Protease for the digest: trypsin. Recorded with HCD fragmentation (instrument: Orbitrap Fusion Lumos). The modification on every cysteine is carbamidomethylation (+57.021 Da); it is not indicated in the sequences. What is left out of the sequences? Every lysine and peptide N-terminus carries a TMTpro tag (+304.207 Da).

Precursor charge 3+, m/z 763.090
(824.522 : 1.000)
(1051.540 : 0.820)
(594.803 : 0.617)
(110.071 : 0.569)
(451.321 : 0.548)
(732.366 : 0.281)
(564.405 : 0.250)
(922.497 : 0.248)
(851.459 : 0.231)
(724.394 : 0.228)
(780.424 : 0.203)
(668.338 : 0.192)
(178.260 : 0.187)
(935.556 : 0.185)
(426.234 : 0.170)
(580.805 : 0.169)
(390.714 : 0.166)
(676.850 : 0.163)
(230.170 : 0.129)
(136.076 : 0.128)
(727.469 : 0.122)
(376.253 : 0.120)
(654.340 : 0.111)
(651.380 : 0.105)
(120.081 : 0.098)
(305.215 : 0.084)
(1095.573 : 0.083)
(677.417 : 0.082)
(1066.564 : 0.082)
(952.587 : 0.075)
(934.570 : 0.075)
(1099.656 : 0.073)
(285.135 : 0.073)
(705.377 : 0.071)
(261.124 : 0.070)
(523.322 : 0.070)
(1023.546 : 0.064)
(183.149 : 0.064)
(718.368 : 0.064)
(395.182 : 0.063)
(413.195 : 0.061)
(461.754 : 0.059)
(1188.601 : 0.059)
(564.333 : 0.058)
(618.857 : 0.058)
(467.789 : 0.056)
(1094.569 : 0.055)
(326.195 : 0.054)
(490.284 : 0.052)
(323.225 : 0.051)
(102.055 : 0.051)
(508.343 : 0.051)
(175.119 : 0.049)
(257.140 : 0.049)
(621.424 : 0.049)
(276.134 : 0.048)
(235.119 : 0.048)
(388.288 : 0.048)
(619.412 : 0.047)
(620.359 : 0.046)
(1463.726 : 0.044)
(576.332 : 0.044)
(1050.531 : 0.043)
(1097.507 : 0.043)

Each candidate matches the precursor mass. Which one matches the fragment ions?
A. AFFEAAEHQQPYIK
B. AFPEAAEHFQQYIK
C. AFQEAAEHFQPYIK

The peptide is AFQEAAEHFQPYIK (C). Matched b and y fragment ions: 10 for A, 5 for B and 19 for C.

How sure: 90%
Annotation:
451.321,y1
564.405,y2
727.469,y3
824.522,y4
952.587,y5
1099.656,y6
618.857,y7^2+
376.253,b1
523.322,b2
651.380,b3
780.424,b4
851.459,b5
922.497,b6
1051.540,b7
1188.601,b8
594.803,b8^2+
668.338,b9^2+
1463.726,b10
732.366,b10^2+
935.556,y5-17
1023.546,a7
257.140,HF-28 internal
261.124,PY internal
276.134,FQ internal
285.135,HF internal
413.195,HFQ internal
102.055,immonium E
110.071,immonium H
120.081,immonium F
136.076,immonium Y
305.215,cleaved tag